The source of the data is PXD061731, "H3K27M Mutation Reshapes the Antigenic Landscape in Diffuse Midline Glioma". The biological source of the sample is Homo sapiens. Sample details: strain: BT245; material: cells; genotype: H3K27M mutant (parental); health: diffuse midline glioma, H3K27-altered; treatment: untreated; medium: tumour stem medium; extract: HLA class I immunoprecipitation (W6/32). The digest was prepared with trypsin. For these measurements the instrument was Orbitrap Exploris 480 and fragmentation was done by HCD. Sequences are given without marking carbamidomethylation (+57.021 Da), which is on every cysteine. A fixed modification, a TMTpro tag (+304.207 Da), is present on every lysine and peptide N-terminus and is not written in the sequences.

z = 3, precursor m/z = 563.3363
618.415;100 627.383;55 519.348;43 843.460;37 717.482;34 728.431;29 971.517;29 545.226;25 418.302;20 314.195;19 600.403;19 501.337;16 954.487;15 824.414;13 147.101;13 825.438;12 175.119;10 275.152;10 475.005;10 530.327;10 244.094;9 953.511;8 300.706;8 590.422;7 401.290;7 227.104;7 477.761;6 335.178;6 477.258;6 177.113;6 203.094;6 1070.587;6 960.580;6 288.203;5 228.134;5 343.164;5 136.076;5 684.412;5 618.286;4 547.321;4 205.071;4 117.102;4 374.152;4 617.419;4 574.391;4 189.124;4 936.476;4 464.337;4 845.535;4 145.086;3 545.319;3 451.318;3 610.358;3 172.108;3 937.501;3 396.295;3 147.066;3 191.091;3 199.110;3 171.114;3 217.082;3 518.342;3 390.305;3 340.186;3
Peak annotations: 175.119 (y1 +R), 288.203 (y2 +L), 401.290 (y3 +I), 530.327 (y4 +E), 627.383 (y5 +P), 314.195 (y5^2), 728.431 (y6 +T), 843.460 (y7 +D), 971.517 (y8 +Q), 1070.587 (y9 +V), 418.302 (b1 +I), 519.348 (b2 +T), 618.415 (b3 +V), 717.482 (b4 +V), 845.535 (b5 +Q), 960.580 (b6 +D), 610.358 (y5-NH3), 825.438 (y7-H2O), 953.511 (y8-H2O), 954.487 (y8-NH3), 477.258 (y8-H2O^2), 501.337 (b2-H2O), 600.403 (b3-H2O), 390.305 (a1), 590.422 (a3), 171.114 (internal-TP-CO), 199.110 (internal-TP), 217.082 (internal-DT), 227.104 (internal-PE), 228.134 (internal-VQ), 244.094 (internal-QD), 340.186 (internal-PEI), 343.164 (internal-VQD), 477.761 (y8-H2O^2+i)
Top hit: ITVVQDTPEILR
Est. probability: 99%
Runners-up: none
Mods: only the fixed ones | Elemental formula: C69[13C]7H131N17[15N]2O23 | Error: +1.8 ppm | Bond coverage: 11 of 11 | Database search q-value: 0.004 | Precursor neutral mass: 1686.987 Da | Order not shown by the fragments: none